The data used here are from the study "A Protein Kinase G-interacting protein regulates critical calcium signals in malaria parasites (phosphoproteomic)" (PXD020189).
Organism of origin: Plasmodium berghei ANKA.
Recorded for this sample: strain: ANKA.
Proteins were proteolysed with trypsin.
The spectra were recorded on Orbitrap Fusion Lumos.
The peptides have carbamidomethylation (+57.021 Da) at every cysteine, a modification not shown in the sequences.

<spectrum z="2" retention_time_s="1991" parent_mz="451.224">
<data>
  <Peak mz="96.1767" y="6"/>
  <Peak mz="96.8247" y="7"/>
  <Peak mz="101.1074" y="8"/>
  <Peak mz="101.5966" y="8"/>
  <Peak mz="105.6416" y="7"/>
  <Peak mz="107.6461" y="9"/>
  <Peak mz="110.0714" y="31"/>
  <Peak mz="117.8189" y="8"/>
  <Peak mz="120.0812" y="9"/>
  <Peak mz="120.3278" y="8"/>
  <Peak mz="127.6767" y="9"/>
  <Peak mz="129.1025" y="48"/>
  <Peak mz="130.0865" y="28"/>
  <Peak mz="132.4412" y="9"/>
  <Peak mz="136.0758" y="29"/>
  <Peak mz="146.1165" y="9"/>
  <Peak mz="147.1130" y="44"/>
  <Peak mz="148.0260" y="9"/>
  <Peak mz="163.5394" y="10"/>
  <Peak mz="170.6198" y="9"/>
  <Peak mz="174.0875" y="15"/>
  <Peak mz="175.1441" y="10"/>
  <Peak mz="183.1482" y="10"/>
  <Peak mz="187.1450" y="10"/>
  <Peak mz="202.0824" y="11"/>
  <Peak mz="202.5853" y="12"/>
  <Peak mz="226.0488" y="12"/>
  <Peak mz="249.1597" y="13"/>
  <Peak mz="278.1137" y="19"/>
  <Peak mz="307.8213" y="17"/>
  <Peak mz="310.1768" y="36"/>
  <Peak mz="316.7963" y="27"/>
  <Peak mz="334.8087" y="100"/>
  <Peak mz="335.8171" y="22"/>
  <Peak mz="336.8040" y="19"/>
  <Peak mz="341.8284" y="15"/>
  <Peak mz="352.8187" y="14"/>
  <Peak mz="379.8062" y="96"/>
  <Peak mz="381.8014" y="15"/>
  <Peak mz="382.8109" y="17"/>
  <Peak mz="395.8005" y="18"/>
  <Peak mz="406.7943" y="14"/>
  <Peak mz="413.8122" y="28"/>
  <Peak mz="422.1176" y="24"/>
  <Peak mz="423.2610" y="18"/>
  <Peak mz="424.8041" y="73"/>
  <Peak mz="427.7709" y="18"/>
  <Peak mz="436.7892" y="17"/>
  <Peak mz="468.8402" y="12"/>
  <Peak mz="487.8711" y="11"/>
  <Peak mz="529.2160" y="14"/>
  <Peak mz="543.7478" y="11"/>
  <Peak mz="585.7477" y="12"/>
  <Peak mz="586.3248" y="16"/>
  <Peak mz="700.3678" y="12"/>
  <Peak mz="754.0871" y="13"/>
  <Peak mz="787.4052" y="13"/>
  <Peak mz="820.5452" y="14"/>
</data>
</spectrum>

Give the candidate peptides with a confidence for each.
NSNYLYK
Certainty: 99%
Close rivals: none in contention

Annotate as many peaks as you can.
{"y1 +K": 147.1130, "y2 +Y": 310.1768, "y3 +L": 423.2610, "y4 +Y": 586.3248, "y5 +N": 700.3678, "y6 +S": 787.4052, "b2 +NS": 202.0824, "y1-18": 129.1025, "y1-17": 130.0865, "a2": 174.0875, "imm(K)": 101.1074, "imm(Y)": 136.0758}

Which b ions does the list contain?
b2.

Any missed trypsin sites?
No.